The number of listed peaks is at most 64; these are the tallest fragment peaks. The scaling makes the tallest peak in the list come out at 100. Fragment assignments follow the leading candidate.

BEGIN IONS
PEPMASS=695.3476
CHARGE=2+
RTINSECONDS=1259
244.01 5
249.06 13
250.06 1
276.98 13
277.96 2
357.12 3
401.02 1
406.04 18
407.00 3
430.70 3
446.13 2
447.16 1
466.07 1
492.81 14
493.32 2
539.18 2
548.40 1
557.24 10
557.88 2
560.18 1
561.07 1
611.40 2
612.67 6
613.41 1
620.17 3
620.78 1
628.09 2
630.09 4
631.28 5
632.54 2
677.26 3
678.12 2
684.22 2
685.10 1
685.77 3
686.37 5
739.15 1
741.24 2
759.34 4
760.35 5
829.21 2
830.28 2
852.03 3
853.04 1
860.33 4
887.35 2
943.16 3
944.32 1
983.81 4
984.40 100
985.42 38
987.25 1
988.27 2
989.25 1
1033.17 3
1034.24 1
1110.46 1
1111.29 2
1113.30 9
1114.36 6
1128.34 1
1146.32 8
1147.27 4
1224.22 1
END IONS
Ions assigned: 244.01 (y2), 357.12 (y3), 630.09 (y6), 759.34 (y7), 984.40 (y10), 492.81 (y10²⁺), 1113.30 (y11), 557.24 (y11²⁺), 276.98 (b2), 406.04 (b3), 631.28 (b6), 760.35 (b7), 1033.17 (b10), 1146.32 (b11), 249.06 (a2), 686.37 (p-H2O²⁺), 407.00 (b3 iso1), 985.42 (y10 iso1), 1034.24 (b10 iso1), 1114.36 (y11 iso1), 1147.27 (b11 iso1)
First choice: YLEPGAEGTDIPK 0.99
Cleavages seen: 6 of 12; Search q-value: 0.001; From protein: Diadenylate cyclase (dacZ, Q9HQ03); Position in protein: 211-223; Protein's organism: Halobacterium salinarum; Stretches of unproven order: Y1-L2, P4-A6, G8-D10, P12-K13

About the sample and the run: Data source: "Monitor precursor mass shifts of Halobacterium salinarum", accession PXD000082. The study covers Halobacterium salinarum and Homo sapiens. The study monitors systematic precursor mass shifts in high-resolution LC-MS/MS proteomics data, using tryptic digests of Halobacterium salinarum NRC-1 lysates, including a gas vesicle-depleted lysate, and human lung adenocarcinoma cell line lysates. This run is a gas vesicle-depleted lysate of H. salinarum NRC-1. Sample details: strain: NRC-1; material: gas vesicle-depleted cell lysate; medium: complex Halobacterium medium with trace metals (CM+). Enzymatic digestion was performed using trypsin. Fragmentation: CID; instrument: LTQ Orbitrap. Expect fragment mass errors of up to 0.5 m/z.